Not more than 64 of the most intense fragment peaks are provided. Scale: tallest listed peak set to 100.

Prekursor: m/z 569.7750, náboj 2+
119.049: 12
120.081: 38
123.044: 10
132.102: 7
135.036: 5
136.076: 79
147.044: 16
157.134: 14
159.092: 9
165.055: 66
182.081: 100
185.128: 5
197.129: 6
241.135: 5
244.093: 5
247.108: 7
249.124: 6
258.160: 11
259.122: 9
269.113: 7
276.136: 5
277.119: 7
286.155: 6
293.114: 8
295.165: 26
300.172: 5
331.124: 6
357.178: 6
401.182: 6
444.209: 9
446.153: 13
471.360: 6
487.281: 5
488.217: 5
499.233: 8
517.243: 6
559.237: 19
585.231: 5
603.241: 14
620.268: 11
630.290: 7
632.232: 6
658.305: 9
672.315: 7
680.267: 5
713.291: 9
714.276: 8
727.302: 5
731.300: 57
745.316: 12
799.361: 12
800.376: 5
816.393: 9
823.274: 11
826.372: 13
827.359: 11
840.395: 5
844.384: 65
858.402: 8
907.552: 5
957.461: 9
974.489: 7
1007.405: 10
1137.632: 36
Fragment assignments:
y1	182.081
immonium Y	136.076
b7	844.384
b6	731.300
y2	295.165
b5	603.241
b7-18	826.372
DSDQ internal	446.153
a2	258.160
b7-17	827.359
immonium W	159.092
b6-18	713.291
b8	957.461
SDQL internal	444.209
a7	816.393
b6-17	714.276
b3	401.182
DQL internal	357.178
b2	286.155
SDQ internal	331.124
b5-18	585.231
b4	488.217
DQ internal	244.093
Assignment: WVDSDQLLY - 99%
Elemental formula: C53H75N11O17 | Monoisotopic mass: 1137.5342 Da | Precursor error: +1.1 ppm | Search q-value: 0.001 | Measured neutral mass: 1137.535 Da

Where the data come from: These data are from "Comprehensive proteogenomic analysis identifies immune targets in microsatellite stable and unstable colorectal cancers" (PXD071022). Species sampled: Homo sapiens. The sample: material: primary tumor tissue (large intestine); clinical group: mucinous adenocarcinoma; extract: HLA class I peptides (W6/32 immunoprecipitation). Protease digestion: not performed. These spectra were measured on Orbitrap Ascend.